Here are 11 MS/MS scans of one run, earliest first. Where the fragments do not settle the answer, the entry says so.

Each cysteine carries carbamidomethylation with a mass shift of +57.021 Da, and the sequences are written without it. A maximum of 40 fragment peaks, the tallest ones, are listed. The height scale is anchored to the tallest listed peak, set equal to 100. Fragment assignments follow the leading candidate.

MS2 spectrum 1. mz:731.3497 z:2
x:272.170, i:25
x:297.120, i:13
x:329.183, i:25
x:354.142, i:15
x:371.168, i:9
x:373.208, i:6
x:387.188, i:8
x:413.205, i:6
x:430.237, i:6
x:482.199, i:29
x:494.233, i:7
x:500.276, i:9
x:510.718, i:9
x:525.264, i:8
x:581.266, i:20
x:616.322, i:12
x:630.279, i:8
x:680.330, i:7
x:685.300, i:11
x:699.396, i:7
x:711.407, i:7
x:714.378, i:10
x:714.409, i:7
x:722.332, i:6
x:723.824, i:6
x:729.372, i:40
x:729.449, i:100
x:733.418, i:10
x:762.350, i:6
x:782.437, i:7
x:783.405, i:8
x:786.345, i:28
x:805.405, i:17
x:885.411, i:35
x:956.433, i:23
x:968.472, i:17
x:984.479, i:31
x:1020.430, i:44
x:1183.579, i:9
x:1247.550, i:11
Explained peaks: [(1020.430, "y9"), (329.183, "b3"), (956.433, "y9-CH4SO"), (968.472, "b9"), (1247.550, "y11"), (510.718, "y9++"), (494.233, "y4")]
Putative peptide: TINLPDNEAEAM(+15.99)K, probability 90%
Precursor error: +2.1 ppm

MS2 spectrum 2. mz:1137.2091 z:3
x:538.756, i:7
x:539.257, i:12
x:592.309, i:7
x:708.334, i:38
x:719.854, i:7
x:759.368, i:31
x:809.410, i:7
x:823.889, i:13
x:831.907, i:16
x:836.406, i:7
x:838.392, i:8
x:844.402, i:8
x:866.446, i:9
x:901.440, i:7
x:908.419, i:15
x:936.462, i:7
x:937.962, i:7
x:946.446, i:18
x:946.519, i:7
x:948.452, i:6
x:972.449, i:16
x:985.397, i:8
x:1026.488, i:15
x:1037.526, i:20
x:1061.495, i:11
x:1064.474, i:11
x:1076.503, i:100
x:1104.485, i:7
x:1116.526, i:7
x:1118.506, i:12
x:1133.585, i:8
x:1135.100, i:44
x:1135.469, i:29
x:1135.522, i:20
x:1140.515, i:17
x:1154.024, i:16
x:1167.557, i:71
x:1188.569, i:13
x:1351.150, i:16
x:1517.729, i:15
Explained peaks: [(1076.503, "y10"), (1167.557, "b23++"), (708.334, "y6"), (759.368, "y15++"), (831.907, "b16++"), (1154.024, "y22++"), (1517.729, "y15"), (908.419, "y8"), (823.889, "y16++"), (592.309, "b12-NH3++"), (538.756, "y10++")]
Putative peptide: SIASNSQVSTKPTDM(+15.99)VTEPSSGIPAAEPSTM(+15.99)TR, probability 60%

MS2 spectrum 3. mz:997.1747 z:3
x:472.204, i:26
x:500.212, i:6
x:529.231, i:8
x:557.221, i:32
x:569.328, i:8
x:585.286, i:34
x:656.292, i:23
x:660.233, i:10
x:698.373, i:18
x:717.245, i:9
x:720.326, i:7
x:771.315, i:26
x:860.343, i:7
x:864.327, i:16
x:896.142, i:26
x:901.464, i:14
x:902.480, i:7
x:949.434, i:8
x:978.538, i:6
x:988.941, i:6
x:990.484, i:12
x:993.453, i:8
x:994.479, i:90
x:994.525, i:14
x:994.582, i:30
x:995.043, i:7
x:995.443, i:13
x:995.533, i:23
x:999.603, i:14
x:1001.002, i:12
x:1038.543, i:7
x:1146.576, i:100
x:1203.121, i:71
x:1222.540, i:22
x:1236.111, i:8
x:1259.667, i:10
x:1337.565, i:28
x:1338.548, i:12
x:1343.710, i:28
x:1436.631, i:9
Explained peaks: [(1146.576, "y21++"), (1203.121, "y22++"), (585.286, "b6"), (1343.710, "y25++"), (896.142, "y25+++"), (472.204, "b5"), (995.533, "b10"), (698.373, "b7"), (1259.667, "y23++"), (1038.543, "y9")]
Putative peptide: (+42.01)-SSSPAILPVTNQQAATQSQPPINSHAFR, probability 60%

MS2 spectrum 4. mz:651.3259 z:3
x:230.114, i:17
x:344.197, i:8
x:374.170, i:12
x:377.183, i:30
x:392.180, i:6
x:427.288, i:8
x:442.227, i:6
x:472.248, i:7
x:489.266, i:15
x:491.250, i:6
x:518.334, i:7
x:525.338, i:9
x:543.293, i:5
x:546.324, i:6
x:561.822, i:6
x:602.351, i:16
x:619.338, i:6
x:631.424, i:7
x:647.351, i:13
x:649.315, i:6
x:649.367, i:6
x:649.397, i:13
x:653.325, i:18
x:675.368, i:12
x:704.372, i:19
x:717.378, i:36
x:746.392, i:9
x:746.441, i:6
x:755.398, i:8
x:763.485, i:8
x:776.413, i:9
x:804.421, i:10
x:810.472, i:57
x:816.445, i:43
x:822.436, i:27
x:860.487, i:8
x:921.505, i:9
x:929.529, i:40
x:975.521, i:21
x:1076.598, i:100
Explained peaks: [(822.436, "y7"), (675.368, "y6"), (804.421, "y7-H2O"), (921.505, "y8"), (344.197, "b3"), (546.324, "y5"), (543.293, "b5")]
Putative peptide: LMVAQAQECVFENTIAK, probability 90%
Precursor error: +0.8 ppm

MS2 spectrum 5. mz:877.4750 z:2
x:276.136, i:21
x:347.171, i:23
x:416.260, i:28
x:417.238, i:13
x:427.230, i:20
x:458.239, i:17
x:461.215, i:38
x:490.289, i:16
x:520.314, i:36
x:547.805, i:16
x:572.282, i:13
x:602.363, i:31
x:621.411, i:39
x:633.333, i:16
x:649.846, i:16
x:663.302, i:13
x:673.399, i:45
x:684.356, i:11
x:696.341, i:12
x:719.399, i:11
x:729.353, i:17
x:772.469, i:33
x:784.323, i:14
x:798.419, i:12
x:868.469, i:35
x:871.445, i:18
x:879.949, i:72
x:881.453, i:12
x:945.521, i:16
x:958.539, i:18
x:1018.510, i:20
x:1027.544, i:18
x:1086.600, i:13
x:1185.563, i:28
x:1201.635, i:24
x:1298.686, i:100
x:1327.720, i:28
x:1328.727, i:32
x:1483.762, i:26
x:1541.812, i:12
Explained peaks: [(868.469, "precursor-H2O++"), (1328.727, "y12 M+1"), (1327.720, "y12"), (427.230, "b4"), (1018.510, "y9"), (663.302, "y6"), (719.399, "b7-NH3")]
Putative peptide: QAVQPLVEILNTGSER, probability 60%

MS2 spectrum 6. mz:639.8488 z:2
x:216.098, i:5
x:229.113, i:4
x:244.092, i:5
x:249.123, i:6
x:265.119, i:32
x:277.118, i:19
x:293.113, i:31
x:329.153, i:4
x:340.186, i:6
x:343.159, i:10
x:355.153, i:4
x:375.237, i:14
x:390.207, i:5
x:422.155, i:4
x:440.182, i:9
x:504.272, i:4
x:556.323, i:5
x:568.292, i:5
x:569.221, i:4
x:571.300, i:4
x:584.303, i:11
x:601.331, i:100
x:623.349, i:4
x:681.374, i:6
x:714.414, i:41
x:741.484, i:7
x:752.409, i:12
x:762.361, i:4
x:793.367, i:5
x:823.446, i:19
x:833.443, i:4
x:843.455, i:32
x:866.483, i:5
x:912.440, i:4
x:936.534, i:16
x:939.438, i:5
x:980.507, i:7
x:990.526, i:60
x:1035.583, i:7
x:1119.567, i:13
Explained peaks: [(823.446, "y7"), (936.534, "y8"), (752.409, "y6"), (343.159, "b3"), (1035.583, "y9"), (681.374, "y5"), (568.292, "y4"), (244.092, "b2"), (216.098, "a2")]
Putative peptide: NEVLAALYMVR, probability 99%
Precursor error: +2.2 ppm

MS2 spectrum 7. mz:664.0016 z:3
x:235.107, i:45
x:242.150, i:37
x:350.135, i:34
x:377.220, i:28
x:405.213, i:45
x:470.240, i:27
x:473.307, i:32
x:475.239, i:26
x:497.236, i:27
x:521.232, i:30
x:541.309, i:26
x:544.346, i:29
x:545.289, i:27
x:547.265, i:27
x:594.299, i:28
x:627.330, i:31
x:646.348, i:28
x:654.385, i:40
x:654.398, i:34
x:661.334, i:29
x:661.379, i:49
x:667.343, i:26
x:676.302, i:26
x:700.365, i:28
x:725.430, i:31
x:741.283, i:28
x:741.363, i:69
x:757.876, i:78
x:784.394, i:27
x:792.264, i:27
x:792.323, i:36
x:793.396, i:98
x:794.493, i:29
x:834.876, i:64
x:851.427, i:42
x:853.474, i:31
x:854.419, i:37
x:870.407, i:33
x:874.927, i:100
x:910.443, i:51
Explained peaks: [(874.927, "y16++"), (793.396, "y15++"), (757.876, "y14++"), (910.443, "y17++"), (405.213, "b4"), (242.150, "b3"), (350.135, "int(YAD)"), (473.307, "y5"), (794.493, "y8"), (544.346, "y6"), (700.365, "y13++"), (377.220, "a4"), (784.394, "y15-H2O++")]
Putative peptide: GLAYADFVDDEHLAAAIAK, probability 90%
Precursor error: -0.7 ppm

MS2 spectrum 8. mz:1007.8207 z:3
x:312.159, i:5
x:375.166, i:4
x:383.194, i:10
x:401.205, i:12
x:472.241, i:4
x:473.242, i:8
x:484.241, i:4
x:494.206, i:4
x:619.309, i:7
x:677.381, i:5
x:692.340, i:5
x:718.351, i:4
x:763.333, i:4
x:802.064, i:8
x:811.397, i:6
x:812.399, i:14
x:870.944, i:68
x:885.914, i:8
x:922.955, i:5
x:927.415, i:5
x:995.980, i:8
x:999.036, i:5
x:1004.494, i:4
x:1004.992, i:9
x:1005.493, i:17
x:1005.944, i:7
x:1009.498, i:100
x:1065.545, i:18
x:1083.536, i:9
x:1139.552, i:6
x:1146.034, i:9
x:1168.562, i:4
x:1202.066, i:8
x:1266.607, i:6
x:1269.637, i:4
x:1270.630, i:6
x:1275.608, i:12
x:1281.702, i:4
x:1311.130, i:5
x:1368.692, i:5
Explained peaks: [(1275.608, "y23++"), (401.205, "b4"), (383.194, "b4-H2O"), (473.242, "int(ILMD)"), (885.914, "b16++"), (1202.066, "y22++"), (619.309, "b6"), (1266.607, "y23-H2O++"), (1311.130, "y24++"), (312.159, "b3-H2O"), (677.381, "y7"), (922.955, "y17++"), (472.241, "b5")]
Putative peptide: (+42.01)-SVTAAFIDSDQTQHNILMDSQSTVSGVK, probability 60%

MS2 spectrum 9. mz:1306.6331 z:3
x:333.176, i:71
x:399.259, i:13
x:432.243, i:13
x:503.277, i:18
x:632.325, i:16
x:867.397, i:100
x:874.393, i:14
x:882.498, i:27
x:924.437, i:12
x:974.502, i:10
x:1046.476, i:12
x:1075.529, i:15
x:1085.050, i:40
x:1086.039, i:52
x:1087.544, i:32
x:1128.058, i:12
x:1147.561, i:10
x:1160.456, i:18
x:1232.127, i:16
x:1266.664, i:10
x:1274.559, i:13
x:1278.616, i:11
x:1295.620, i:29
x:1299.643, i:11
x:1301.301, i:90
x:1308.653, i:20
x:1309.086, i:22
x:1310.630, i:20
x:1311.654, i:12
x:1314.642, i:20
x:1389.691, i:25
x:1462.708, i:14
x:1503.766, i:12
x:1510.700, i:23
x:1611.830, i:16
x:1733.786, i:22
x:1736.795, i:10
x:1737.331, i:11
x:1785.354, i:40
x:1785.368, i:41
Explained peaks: [(867.397, "y17++"), (333.176, "y3"), (882.498, "b9"), (1733.786, "y17"), (503.277, "y5"), (632.325, "y6"), (1075.529, "y10"), (432.243, "y4"), (399.259, "b4")]
Putative peptide: ILTAPASVEPIAM(+15.99)ETSSIDELPSSDSNATDNIEAVGEK, probability 60%

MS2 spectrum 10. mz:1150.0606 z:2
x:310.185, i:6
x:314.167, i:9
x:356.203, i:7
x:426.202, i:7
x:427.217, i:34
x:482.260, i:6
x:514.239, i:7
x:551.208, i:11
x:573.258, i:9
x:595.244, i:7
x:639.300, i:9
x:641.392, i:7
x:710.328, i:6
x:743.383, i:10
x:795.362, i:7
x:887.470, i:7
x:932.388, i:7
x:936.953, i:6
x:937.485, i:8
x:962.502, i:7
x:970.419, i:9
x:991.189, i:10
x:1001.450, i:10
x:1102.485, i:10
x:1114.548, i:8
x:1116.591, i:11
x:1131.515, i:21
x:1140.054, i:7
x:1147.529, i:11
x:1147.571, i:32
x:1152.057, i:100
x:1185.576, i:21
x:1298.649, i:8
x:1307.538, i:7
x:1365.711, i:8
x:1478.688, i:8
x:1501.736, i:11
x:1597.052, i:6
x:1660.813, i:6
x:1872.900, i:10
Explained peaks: [(427.217, "b4"), (1185.576, "y10"), (1872.900, "y17"), (1001.450, "b10"), (639.300, "b6"), (1114.548, "b11"), (1478.688, "b14"), (1298.649, "y11"), (1660.813, "y15"), (710.328, "b7"), (482.260, "y4"), (936.953, "y17++")]
Putative peptide: TPLDPDASGFIYSNPIETSFK, probability 90%
Precursor error: +0.5 ppm

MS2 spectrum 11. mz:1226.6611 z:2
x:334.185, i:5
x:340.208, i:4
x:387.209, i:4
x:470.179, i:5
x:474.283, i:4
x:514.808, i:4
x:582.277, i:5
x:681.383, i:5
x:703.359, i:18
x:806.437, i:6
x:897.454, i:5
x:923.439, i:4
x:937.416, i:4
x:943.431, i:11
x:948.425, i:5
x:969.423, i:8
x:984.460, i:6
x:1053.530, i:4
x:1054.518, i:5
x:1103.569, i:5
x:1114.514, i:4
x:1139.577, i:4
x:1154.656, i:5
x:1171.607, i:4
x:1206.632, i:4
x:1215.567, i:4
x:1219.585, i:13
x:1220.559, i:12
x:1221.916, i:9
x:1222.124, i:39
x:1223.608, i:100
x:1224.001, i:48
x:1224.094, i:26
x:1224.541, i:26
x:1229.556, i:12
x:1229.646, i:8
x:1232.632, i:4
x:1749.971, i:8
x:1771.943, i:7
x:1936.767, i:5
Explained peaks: [(703.359, "y7"), (1749.971, "b17"), (1771.943, "y17"), (681.383, "b7"), (1232.632, "y12")]
Putative peptide: ITLPANAPISEIESSLLPSTEAAK, probability 60%

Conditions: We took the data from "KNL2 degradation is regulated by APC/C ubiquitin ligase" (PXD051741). The sample under study is from Arabidopsis thaliana. The sample: extract: IgG bead affinity purification, in-gel tryptic digest. The proteins were cleaved with trypsin. The mass spectrometer was maXis.